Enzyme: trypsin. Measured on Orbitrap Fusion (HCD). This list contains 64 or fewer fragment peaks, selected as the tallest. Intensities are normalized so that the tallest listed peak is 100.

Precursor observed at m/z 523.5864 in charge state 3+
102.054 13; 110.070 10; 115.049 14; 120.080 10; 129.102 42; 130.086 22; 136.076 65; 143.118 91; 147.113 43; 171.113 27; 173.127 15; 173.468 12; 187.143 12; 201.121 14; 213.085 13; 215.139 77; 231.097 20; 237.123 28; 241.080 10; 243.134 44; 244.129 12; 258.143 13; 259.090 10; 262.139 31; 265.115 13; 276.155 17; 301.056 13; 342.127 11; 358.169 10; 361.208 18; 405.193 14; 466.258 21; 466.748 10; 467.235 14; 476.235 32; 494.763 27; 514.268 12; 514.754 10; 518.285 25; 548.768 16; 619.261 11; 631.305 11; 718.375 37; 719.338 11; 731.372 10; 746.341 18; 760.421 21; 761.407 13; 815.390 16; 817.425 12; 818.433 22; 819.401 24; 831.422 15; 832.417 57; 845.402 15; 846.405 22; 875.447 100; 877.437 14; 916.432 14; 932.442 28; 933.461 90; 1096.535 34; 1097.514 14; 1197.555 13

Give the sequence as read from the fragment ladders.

The neutral mass calculated from the precursor m/z 523.5864 and charge 3+ is 1567.737 Da.

y ions: C-terminus first, starting mass water plus a proton (19.018):
y1 147.113: +128.095 = K
y2 262.139: +115.026 = D
y3 361.208: +99.069 = V
y4 476.235: +115.027 = D
y 718.375: +242.140 = a mass that would fit E + L/I, or K + N
y 832.417: +114.042 = N
y 933.461: +101.044 = T
y 1096.535: +163.074 = Y
From: last y ion; to: whole peptide (MH+); difference: 472.21 = residues not identified by this step

Reading, N- to C-terminus: [472.21 Da]YTN[242.140 Da]DVDK (unresolved stretches are given as masses).

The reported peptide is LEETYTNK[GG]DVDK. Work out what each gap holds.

The gap of 472.21 is LEET, calculated 472.217.
The gap of 242.140 is K[GG], calculated 242.138.
Total: 1567.737 Da calculated, 1567.737 Da from the precursor.

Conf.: confident, 99%
Peak identities:
147.11 → y1
262.14 → y2
361.21 → y3
476.24 → y4
718.38 → y5
832.42 → y6
933.46 → y7
467.24 → y7++
1096.54 → y8
548.77 → y8++
243.13 → b2
129.10 → y1-H2O
130.09 → y1-NH3
244.13 → y2-H2O
815.39 → y6-NH3
916.43 → y7-NH3
215.14 → a2
231.10 → ET internal
358.17 → K[GG]D internal
102.05 → imm. E
136.08 → imm. Y